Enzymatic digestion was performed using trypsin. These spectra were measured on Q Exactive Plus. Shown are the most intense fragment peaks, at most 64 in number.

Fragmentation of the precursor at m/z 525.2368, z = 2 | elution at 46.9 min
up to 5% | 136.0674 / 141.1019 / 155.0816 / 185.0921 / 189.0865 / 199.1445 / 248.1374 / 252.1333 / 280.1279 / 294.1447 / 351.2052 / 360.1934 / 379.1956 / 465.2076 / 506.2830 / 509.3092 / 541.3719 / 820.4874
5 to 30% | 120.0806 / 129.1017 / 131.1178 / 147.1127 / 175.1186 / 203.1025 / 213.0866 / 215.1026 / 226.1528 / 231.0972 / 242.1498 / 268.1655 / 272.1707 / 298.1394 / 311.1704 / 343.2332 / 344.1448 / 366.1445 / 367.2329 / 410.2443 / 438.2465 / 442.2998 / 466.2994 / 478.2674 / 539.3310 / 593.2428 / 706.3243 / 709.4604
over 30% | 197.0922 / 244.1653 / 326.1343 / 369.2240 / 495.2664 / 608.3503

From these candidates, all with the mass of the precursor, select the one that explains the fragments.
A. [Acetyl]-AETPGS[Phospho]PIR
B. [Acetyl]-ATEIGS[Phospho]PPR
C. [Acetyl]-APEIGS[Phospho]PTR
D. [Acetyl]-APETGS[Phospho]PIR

Best fit: B
Compare the matched b and y ions: 3 for A, 7 for B, 1 for C and 1 for D.

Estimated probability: 99%
Explained peaks:
m/z 175.1186: y1+
m/z 272.1707: y2+
m/z 369.2240: y3+
m/z 593.2428: y5+
m/z 706.3243: y6+
m/z 215.1026: b2+
m/z 344.1448: b3+
m/z 438.2465: y4-H3PO4+
m/z 495.2664: y5-H3PO4+
m/z 248.1374: y5-H3PO4++
m/z 608.3503: y6-H3PO4+
m/z 197.0922: b2-H2O+
m/z 326.1343: b3-H2O+
m/z 203.1025: internal-TE-CO
m/z 213.0866: internal-TE-H2O
m/z 231.0972: internal-TE